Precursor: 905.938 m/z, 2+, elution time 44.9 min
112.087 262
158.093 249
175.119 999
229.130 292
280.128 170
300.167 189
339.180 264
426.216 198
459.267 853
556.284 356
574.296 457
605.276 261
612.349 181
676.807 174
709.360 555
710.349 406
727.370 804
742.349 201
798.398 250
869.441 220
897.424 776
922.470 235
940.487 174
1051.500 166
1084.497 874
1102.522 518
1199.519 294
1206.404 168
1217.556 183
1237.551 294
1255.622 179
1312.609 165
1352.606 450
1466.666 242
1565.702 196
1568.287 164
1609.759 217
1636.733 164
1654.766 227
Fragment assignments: 175.119 y(1), 459.267 y(5), 556.284 y(6), 742.349 y(8), 1084.497 y(12), 1199.519 y(13), 1312.609 y(14), 1654.766 y(18), 612.349 b(6), 727.370 b(7), 798.398 b(8), 869.441 b(9), 940.487 b(10), 1352.606 b(14), 676.807 b(14)++, 1565.702 b(17), 1636.733 b(18), 158.093 y(1)-NH3, 229.130 y(2)-NH3, 300.167 y(3)-NH3, 339.180 b(3)-H2O, 709.360 b(7)-H2O, 710.349 b(7)-NH3, 426.216 b(9)-H2O++, 922.470 b(10)-H2O, 1051.500 b(11)-H2O, 897.424 precursor-NH3++, 112.087 imm. R-NH3
Potential peptides: {"RAEAAIDAAAEADD[Dehydrated]AAAAR": "low", "RAEAAIDAAAEAD[Dehydrated]DAAAAR": "low", "RAEAAIDAAAE[Dehydrated]ADDAAAAR": "very low"}
The fragments leave the site open.
Precursor neutral mass: 1809.861 Da

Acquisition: Taxonomy: Haloferax volcanii. Sample details: material: cytoplasmic extract, nickel affinity eluate; extract: His6-tag co-affinity isolation, tryptic digest. The protein sample was treated with trypsin for digestion. Data were collected with HCD fragmentation on LTQ Orbitrap Velos.